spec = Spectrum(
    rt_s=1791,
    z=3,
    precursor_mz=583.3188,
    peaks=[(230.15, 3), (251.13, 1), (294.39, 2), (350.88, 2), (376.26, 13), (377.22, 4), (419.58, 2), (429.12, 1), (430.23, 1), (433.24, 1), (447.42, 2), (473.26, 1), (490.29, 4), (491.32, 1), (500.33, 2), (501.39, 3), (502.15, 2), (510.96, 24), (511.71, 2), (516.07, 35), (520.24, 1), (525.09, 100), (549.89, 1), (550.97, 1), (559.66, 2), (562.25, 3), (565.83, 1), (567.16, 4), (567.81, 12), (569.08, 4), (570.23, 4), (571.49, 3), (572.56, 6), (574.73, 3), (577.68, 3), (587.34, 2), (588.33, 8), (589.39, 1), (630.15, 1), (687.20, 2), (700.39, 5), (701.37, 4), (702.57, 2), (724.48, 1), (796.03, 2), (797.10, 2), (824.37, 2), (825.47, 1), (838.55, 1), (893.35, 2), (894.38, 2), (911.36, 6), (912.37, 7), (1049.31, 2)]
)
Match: [TMT6plex]-DSYGATSHLPNK[TMT6plex]
Confidence: 0.99
PTMs: a TMT 6/10/11-plex tag on the N-terminus and a TMT 6/10/11-plex tag on K12 | Chemical formula: C71[13C]8H124N18[15N]2O24 | Mass error: +2.2 ppm | Bond coverage: 6 of 11 | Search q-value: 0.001 | Protein's organism: Homo sapiens | Neutral mass: 1746.935 Da | Order not fixed by the main ion series: D1-T6
Peak labels:
525.09,b8++
516.07,b8-H2O++
376.26,y1
911.36,b7
700.39,y4
490.29,y2
377.22,y1 13C
587.34,y3
294.39,y3++
350.88,y4++
893.35,b7-H2O
824.37,b6
491.32,y2 13C
825.47,b6 13C

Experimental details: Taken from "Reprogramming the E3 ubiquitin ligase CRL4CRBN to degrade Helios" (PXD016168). In terms of species, the sample is from Homo sapiens. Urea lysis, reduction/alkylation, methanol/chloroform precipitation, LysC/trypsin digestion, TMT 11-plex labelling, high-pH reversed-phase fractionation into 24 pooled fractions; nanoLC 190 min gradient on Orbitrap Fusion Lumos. Sample conditions: run type: fraction series; strain: Jurkat; material: cells; health: T-cell acute lymphoblastic leukemia cell line; time: 4 hours; tmt channels: vehicle (DMSO) x3, ALV1 1 µM, ALV2 1 µM; fraction: 6. Protease: trypsin. The instrument in this experiment was Orbitrap Fusion Lumos; ions were fragmented by CID. Fragments were measured at unit resolution, so match them within 0.5 m/z.